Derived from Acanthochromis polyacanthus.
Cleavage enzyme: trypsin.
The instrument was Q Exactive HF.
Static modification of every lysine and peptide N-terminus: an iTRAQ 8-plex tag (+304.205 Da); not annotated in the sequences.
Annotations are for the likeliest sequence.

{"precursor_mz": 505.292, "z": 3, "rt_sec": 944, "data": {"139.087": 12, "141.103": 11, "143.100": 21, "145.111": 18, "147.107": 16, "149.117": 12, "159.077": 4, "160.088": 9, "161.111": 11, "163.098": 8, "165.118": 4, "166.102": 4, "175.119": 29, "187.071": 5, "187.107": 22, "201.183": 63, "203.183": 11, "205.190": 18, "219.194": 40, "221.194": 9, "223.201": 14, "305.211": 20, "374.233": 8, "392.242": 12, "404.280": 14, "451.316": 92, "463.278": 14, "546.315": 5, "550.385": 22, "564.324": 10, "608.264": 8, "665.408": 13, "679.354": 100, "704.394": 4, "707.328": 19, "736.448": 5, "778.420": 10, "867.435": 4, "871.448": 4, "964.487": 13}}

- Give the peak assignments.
  451.316	y1 +K
550.385	y2 +V
665.408	y3 +D
736.448	y4 +A
392.242	b1 +S
463.278	b2 +A
564.324	b3 +T
679.354	b4 +D
778.420	b5 +V
964.487	b7 +AD
546.315	b3-H2O
159.077	internal AD-CO
187.071	internal AD
305.211	intact tag

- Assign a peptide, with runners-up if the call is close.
  #1 SATDVADVK: 99%

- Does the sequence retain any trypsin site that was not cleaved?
  None were missed.